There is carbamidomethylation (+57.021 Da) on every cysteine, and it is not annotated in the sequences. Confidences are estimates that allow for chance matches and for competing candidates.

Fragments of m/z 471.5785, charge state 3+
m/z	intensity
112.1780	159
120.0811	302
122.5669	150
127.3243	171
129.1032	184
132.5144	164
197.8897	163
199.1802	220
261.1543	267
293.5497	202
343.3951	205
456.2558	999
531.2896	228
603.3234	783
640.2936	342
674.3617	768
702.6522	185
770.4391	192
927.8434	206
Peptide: RALDFAVSEYNK - 90%
Modified residues: none
Monoisotopic mass: 1411.7096 Da
Mass error: +2.9 ppm
Bonds covered: 5 of 11
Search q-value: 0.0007
Protein's organism: Mus musculus
Measured neutral mass: 1411.714 Da
Fragment annotation:
* 120.0811 = imm(F)
* 122.5669 = y2-NH3^2+
* 129.1032 = y1-H2O
* 261.1543 = y2
* 456.2558 = b4
* 603.3234 = b5
* 640.2936 = y5
* 674.3617 = b6

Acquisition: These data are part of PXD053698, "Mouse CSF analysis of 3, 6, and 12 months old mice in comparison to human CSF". The study's record names Homo sapiens and Mus musculus. Experimental condition: material: cerebrospinal fluid. Peptides were generated by digestion with trypsin. The instrument in this experiment was Q Exactive; ions were fragmented by HCD.